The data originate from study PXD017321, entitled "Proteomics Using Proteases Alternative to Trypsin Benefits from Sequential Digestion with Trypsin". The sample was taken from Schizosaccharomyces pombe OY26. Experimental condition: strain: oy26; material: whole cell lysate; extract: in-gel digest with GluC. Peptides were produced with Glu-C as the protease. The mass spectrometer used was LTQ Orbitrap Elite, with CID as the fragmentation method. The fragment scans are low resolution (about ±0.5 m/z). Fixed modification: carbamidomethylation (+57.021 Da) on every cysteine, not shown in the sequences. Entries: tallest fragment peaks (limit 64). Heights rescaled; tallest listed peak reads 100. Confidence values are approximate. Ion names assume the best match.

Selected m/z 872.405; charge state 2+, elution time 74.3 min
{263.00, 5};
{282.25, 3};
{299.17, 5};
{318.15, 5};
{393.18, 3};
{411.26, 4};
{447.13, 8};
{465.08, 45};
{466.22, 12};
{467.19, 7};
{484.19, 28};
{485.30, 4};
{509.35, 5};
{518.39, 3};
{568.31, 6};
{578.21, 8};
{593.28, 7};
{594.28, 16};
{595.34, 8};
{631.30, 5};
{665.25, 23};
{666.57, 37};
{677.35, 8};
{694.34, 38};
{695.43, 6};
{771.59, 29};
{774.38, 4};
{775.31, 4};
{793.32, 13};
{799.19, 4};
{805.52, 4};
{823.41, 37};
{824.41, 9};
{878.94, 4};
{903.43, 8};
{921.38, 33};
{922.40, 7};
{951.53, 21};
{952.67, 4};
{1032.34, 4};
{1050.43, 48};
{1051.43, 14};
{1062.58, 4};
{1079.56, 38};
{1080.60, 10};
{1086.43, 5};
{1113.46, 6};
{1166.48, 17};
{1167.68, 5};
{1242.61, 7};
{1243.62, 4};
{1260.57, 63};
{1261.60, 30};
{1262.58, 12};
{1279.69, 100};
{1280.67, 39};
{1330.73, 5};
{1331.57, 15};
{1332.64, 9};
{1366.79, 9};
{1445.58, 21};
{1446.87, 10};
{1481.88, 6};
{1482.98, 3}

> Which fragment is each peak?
{"263.00": "y2 +DE", "465.08": "y4 +SD", "578.21": "y5 +I", "665.25": "y6 +S", "793.32": "y7 +Q", "921.38": "y8 +Q", "1050.43": "y9 +E", "1260.57": "y11 +PI", "1445.58": "y13 +GQ", "299.17": "b3 +QAV", "484.19": "b5 +GQ", "694.34": "b7 +PI", "823.41": "b8 +E", "951.53": "b9 +Q", "1079.56": "b10 +Q", "1166.48": "b11 +S", "1279.69": "b12 +I", "1366.79": "b13 +S", "447.13": "y4-H2O", "775.31": "y7-H2O", "903.43": "y8-H2O", "1032.34": "y9-H2O", "1242.61": "y11-H2O", "282.25": "b3-NH3", "677.35": "b7-NH3", "805.52": "b8-H2O", "1062.58": "b10-NH3", "485.30": "b5 M+1", "695.43": "b7 M+1", "824.41": "b8 M+1", "922.40": "y8 M+1", "952.67": "b9 M+1", "1051.43": "y9 M+1", "1080.60": "b10 M+1", "1167.68": "b11 M+1", "1280.67": "b12 M+1"}

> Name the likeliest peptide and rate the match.
QAVGQPIEQQSISDDE
Assignment confidence: high
Alternatives: -

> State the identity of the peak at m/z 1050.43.
That peak, m/z 1050.43, is y9: the last 9 residues (EQQSISDDE), charge 1+.

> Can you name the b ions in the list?
b3, b5, b7, b8, b9, b10, b11, b12 and b13.